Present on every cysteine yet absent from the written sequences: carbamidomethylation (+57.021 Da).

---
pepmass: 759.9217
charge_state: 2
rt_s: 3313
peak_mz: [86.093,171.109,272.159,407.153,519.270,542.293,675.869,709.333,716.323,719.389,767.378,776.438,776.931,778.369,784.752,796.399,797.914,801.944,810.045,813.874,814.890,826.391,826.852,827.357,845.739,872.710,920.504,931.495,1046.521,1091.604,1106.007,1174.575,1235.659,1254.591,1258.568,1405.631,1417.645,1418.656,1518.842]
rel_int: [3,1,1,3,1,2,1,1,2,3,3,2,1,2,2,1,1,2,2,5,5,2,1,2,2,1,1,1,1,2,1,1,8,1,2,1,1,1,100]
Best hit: VAIGSTASISITDVGK
Match probability: 0.90
Molecular formula: C65H115N17O24
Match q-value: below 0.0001
From protein: Large ribosomal subunit protein eL8 (rpl7ae, A0A1N5VGH3)
Position in protein: 90-105
Organism: Cuniculiplasma divulgatum
Neutral mass: 1517.829 Da
Order taken from the database: V1-I3, G4-S5, T6-I9, S10-I11, T12-K16
Assignments:
m/z 1518.842: precursor
m/z 1235.659: y13
m/z 719.389: y7
m/z 1091.604: y11
m/z 519.270: y5

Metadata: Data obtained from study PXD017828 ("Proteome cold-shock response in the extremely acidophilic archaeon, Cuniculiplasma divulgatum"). The analysed material came from Cuniculiplasma divulgatum. Recorded for this sample: strain: S5 (JCM 30642T); material: cells; medium: modified DSMZ medium 88. Digestion: trypsin.